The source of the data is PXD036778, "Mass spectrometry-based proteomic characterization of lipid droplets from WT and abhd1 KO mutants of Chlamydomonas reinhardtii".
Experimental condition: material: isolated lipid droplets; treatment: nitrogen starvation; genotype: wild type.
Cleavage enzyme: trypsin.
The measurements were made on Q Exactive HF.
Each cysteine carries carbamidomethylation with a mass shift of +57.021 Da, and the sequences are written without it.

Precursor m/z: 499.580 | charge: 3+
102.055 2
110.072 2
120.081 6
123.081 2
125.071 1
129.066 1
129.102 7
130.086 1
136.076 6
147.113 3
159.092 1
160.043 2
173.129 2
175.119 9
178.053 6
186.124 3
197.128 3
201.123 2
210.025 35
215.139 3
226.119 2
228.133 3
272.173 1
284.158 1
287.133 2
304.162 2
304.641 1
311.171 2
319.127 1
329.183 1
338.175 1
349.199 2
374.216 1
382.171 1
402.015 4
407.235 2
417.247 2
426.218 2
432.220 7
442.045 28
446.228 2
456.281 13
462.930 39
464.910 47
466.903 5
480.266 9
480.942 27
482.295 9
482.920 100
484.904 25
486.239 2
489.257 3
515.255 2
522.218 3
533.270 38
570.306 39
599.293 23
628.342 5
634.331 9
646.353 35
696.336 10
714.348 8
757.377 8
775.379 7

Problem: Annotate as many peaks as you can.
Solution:
y1 +R 175.119
y2 +E 304.162
y3 +Q 432.220
y4 +T 533.270
y5 +L 646.353
b4 522.218
y2-NH3 287.133
y4-H2O 515.255
y5-H2O 628.342
y6-H2O 757.377
b2-H2O 226.119
E immonium 102.055
Y immonium 136.076

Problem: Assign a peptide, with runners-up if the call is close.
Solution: {"DKYDSLELTQER": "99%"}

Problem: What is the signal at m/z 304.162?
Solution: You are looking at y2 at m/z 304.162, which corresponds to the last 2 residues (ER), charge 1+.

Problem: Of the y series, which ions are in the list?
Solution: y1, y2, y3, y4 and y5.